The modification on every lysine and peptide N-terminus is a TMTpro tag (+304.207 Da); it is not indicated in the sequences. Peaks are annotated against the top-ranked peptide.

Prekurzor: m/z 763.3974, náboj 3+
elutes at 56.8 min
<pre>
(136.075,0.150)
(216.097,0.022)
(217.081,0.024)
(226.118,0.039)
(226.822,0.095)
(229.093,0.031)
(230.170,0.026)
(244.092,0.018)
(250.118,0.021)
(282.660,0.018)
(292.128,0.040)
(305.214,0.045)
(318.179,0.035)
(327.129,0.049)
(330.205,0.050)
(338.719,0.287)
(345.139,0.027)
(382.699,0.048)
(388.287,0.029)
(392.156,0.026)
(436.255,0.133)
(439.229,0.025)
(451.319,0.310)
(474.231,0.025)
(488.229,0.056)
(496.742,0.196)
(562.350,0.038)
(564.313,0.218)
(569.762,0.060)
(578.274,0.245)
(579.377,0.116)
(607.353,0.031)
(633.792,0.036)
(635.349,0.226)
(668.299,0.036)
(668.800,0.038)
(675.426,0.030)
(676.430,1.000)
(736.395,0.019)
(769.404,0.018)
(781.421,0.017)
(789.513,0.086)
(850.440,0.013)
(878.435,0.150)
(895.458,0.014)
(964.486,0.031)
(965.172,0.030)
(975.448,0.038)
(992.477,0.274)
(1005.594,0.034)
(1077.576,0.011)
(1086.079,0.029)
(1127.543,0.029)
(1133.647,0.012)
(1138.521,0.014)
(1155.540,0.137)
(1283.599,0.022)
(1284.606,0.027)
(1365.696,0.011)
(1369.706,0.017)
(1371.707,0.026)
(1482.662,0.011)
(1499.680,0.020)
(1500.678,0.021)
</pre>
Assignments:
136.075	imm(Y)
216.097	internal QS
217.081	internal SE
226.118	internal PQ
229.093	internal NN
244.092	internal EN
292.128	internal YQ
305.214	cleaved tag
327.129	internal QSE-H2O
330.205	y3-NH3 2+
338.719	y3 2+
345.139	internal QSE
392.156	internal NNY
436.255	b1
451.319	y1
562.350	y2-NH3
564.313	b2
579.377	y2
607.353	a3
635.349	b3
676.430	y3
789.513	y4
850.440	a5
878.435	b5
964.486	a6
975.448	b6-NH3
992.477	b6
1005.594	y6
1127.543	a7
1133.647	y7
1138.521	b7-NH3
1155.540	b7
1283.599	b8
1284.606	b8 iso1
1499.680	b10
1500.678	b10 iso1
Candidates, best first: {"MQAENNYQSELPQK": "60%", "MQAENNYQSEIPQK": "35%"}
Precursor neutral mass: 2287.170 Da

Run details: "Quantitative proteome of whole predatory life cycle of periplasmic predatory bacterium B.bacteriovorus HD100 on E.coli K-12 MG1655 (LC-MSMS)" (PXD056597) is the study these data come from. The sample is from Bdellovibrio bacteriovorus HD100. The sample: strain: HD100 and K-12 MG1655; material: cell pellet; genotype: wild type; medium: Ca/HEPES buffer. Peptides were generated by digestion with trypsin. Mass spectrometer: Orbitrap Fusion Lumos.